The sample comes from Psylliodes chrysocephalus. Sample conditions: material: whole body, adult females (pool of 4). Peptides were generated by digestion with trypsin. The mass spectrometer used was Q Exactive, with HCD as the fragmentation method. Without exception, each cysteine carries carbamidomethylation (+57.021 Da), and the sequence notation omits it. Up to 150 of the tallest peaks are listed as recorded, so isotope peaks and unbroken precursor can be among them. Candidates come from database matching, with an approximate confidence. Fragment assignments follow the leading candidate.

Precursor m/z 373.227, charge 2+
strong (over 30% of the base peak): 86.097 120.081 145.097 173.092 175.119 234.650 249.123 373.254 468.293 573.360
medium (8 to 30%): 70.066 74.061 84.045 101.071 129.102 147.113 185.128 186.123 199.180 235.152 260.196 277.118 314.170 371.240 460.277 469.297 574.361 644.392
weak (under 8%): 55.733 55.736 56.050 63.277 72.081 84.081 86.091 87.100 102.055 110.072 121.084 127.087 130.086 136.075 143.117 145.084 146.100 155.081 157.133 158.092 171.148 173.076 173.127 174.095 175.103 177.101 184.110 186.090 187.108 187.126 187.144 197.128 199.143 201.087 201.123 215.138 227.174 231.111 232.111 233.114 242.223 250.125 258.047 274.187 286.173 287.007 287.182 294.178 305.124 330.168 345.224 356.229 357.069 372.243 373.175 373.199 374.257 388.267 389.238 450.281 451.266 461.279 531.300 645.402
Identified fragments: 147.113 is y_1+ +K | 260.196 is y_2+ +L | 389.238 is y_3+ +E | 460.277 is y_4+ +A | 573.360 is y_5+ +L | 287.182 is y_5++ | 644.392 is y_6+ +A | 173.092 is b_2+ +TA | 286.173 is b_3+ +L | 129.102 is y_1-H2O+ | 130.086 is y_1-NH3+ | 155.081 is b_2-H2O+ | 74.061 is a_1+ | 145.097 is a_2+ | 314.170 is int(LAE) | 84.045 is immonium E-H2O | 84.081 is immonium K-NH3 | 86.097 is immonium L/I | 102.055 is immonium E | 87.100 is immonium L/I M+1 | 146.100 is a_2+ M+1 | 174.095 is b_2+ M+1 | 461.279 is y_4+ M+1 | 574.361 is y_5+ M+1
Interpretation: TALAELK (prob. 99%)
Explained intensity: 39%
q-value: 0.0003
From protein: CRAL-TRIO domain-containing protein (PSYICH_LOCUS7455, A0A9P0GCG0)
Species: Psylliodes chrysocephalus
Observed mass: 744.439 Da
Order taken from the database: none